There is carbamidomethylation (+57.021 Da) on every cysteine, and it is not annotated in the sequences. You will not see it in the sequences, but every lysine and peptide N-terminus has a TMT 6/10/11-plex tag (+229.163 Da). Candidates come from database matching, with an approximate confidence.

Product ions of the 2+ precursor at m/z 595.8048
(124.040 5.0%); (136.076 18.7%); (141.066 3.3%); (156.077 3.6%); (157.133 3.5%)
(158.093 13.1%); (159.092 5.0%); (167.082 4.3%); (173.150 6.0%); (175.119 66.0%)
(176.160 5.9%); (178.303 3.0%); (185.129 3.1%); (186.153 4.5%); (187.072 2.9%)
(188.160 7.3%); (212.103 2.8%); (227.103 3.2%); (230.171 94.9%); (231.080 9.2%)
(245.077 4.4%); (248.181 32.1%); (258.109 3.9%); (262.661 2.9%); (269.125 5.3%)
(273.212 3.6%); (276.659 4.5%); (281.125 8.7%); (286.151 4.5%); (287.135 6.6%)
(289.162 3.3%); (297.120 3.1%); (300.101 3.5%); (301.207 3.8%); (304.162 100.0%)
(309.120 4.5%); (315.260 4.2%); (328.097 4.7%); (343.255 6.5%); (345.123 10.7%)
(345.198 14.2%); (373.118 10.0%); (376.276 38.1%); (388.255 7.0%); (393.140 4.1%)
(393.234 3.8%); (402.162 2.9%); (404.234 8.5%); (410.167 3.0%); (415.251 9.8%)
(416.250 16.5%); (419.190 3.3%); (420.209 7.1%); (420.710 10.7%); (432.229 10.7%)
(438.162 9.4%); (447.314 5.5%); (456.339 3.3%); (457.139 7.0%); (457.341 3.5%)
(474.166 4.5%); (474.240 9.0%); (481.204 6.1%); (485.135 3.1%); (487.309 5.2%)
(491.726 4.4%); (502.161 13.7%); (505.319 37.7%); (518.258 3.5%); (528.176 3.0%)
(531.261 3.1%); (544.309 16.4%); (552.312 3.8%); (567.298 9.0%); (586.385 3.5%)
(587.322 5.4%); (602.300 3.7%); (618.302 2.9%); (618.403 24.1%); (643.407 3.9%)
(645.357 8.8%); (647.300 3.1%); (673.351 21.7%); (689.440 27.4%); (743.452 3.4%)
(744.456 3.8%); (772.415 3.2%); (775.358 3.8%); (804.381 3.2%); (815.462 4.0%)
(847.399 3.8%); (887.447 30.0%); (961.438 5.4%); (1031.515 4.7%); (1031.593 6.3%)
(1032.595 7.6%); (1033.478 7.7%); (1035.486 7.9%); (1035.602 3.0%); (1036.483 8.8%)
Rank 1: WQEVDER (confident)
Modified residues: only the fixed ones
Formula: C49[13C]4H80N13[15N]O17
Calculated monoisotopic mass: 1189.5930 Da
Error: +1.7 ppm
Explained intensity: 41%
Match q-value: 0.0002
Observed mass: 1189.595 Da
Stretches of unproven order: none
Assigned peaks: 175.12 y_1+; 304.16 y_2+; 419.19 y_3+; 518.26 y_4+; 647.30 y_5+; 775.36 y_6+; 416.25 b_1+; 544.31 b_2+; 673.35 b_3+; 772.42 b_4+; 887.45 b_5+; 158.09 y_1-NH3+; 286.15 y_2-H2O+; 287.14 y_2-NH3+; 402.16 y_3-NH3+; 388.26 a_1+; 645.36 a_3+; 159.09 W immonium; 230.17 intact tag

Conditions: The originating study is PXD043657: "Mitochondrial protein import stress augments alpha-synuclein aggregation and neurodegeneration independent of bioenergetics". The sample was taken from Mus musculus. Experimental condition: material: spinal cord, Triton X-100 insoluble fraction; extract: 0.5% Triton X-100 insoluble fraction. Protease for the digest: trypsin. Instrument of acquisition: Orbitrap Fusion Lumos.